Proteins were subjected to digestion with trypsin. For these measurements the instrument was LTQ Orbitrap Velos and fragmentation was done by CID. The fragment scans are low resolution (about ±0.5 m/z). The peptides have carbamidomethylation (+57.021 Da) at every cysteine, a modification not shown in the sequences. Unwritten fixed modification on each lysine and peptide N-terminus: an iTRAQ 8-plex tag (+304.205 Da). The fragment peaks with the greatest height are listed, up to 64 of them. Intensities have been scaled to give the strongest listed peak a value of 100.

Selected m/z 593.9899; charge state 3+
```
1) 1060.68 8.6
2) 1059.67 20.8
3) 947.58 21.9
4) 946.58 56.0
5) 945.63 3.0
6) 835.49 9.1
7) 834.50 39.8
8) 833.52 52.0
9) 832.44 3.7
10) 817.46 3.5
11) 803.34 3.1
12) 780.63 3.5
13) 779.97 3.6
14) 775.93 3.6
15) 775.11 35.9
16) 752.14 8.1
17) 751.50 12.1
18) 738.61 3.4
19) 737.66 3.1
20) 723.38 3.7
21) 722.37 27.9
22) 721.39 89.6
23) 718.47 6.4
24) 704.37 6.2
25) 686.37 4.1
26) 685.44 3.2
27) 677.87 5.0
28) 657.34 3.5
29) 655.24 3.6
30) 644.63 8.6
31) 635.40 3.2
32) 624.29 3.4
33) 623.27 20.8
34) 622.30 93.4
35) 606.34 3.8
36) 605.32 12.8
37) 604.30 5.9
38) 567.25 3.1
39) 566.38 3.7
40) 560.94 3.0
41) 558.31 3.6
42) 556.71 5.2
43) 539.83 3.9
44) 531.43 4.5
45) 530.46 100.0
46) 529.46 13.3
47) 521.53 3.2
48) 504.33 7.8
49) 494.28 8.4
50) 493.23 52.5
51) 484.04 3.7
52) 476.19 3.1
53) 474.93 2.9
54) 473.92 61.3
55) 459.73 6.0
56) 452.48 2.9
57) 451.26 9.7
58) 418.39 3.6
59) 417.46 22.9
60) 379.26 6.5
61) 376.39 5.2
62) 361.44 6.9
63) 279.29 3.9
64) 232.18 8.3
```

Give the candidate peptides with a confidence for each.
#1 AGATLDILVENM(ox)GR	firm, 99%

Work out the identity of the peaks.
232.18: y2, 376.39: b1, 379.26: y3, 417.46: b6++ or y7++, 473.92: b7++, 476.19: y4-NH3, 493.23: y4, 494.28: y4 isotope, 504.33: b3, 530.46: b8++, 604.30: y5-H2O, 605.32: b4, 606.34: b4 isotope, 622.30: y5, 623.27: y5 isotope, 644.63: b10++, 704.37: y6-NH3, 718.47: b5, 721.39: y6, 722.37: y6 isotope, 775.11: b12++, 817.46: y7-NH3, 833.52: b6, 946.58: b7, 1059.67: b8, 1060.68: b8 isotope

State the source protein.
Beta-galactosidase (Glb1, A6I3N5, Rattus norvegicus), residues 471 to 484.

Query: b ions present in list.
b1, b3, b4, b5, b6, b7, b8, b10 and b12.

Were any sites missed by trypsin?
No missed sites.